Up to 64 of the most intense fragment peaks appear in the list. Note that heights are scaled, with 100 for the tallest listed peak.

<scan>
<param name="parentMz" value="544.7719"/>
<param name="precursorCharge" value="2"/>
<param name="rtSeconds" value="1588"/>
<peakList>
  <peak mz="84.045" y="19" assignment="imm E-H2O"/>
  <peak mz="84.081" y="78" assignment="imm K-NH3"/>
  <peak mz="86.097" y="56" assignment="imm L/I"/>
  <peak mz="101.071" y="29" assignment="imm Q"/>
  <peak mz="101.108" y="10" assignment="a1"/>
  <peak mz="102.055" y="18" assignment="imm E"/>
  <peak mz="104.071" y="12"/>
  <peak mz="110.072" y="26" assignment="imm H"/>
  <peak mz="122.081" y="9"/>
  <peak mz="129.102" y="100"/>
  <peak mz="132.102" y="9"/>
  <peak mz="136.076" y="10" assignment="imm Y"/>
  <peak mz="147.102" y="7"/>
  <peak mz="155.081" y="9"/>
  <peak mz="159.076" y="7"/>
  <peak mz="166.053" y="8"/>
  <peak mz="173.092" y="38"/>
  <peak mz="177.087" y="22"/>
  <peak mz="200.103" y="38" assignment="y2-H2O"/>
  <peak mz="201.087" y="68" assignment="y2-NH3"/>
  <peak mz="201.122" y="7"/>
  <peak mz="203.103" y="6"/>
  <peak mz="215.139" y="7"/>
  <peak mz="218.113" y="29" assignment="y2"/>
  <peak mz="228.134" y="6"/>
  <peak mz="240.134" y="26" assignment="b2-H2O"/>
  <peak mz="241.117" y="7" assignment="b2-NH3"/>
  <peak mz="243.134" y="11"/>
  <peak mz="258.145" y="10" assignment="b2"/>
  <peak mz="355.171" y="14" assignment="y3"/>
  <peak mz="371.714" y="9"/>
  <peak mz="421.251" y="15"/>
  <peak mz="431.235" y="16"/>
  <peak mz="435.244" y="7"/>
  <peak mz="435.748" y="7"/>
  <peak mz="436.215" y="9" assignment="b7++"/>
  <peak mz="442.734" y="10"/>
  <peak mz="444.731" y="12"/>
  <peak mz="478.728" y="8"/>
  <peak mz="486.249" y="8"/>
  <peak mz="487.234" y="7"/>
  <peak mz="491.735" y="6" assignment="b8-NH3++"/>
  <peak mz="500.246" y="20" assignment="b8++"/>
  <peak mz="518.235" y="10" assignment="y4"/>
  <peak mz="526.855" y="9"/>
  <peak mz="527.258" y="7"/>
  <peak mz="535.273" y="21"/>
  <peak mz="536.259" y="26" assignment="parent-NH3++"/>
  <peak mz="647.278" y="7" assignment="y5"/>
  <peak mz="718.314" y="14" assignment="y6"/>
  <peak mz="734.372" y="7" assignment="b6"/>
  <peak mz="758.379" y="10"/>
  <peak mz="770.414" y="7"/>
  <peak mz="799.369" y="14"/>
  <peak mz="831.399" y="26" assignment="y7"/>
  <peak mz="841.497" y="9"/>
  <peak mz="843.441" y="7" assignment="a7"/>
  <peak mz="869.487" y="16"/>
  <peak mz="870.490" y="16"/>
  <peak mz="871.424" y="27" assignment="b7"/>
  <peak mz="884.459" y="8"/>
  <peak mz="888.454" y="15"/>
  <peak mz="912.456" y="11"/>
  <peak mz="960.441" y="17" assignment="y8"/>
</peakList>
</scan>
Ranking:
* KELAEYHQA | very high, 99%
Modifications: none; Chemical formula: C48H73N13O16; Intensity explained: 55%; Bond coverage: 8 of 8; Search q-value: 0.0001; Protein's organism: Homo sapiens; Residues whose order the peaks leave open: none

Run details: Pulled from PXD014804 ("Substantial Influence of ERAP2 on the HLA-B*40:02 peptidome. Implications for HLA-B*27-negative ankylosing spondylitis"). Sample organism: Homo sapiens. Experimental condition: strain: HMy2.C1R transfected with HLA-B*40:02; material: B lymphoblastoid cells; extract: HLA class I-bound peptides (W6/32 immunoaffinity, acid elution). The peptides under study were measured in the absence of a protease digestion step. MS2 spectra: HCD, acquired on Q Exactive.